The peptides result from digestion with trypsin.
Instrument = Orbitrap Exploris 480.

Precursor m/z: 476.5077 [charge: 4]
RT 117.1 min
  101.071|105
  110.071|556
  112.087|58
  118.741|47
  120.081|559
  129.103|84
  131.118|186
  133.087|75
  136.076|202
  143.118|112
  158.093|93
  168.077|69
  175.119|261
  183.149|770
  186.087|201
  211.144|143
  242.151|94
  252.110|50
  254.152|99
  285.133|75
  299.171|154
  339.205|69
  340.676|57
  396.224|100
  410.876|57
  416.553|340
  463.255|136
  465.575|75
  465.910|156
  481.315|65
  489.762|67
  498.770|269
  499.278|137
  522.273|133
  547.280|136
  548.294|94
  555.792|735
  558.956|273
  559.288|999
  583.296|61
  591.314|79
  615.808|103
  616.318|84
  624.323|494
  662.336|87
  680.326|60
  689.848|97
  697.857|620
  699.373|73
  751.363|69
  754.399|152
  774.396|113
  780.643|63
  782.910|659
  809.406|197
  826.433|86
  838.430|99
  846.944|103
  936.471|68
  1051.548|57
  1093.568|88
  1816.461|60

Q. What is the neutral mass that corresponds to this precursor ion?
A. 1902.002 Da, where the mass equals 4 times (m/z − 1.00728).

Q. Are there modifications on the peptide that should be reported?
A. No modifications to list.

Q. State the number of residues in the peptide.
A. A total of 16 residues.

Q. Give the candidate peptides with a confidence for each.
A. {"PLQGIFHNAVFNSFRR": "99%"}

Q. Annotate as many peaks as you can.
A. imm Q (101.07), imm H (110.07), imm R-17 (112.09), imm F (120.08), y1-17 (158.09), y1 (175.12), a2 (183.15), internal QG (186.09), b2 (211.14), internal LQ (242.15), internal HN (252.11), internal FH (285.13), internal LQG (299.17), b3 (339.21), b4 (396.22), y10^3+ (416.55), y7^2+ (463.26), y11^3+ (465.58), b9^2+ (489.76), y8^2+ (498.77), y13^3+ (522.27), y9-17^2+ (547.28), y4-17 (548.29), y9^2+ (555.79), y10-17^2+ (615.81), y10^2+ (624.32), y5-17 (662.34), y11^2+ (697.86), y12^2+ (754.40), y13-17^2+ (774.40), y13^2+ (782.91), y6-17 (809.41), y6 (826.43), y14-17^2+ (838.43), y14^2+ (846.94), y9-17 (1093.57)

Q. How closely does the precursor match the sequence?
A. The error is +0.2 ppm relative to the theoretical m/z of 476.5076.

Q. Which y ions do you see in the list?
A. y1, y6, y7, y8, y9, y10, y11, y12, y13 and y14.

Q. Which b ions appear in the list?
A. b2, b3, b4 and b9.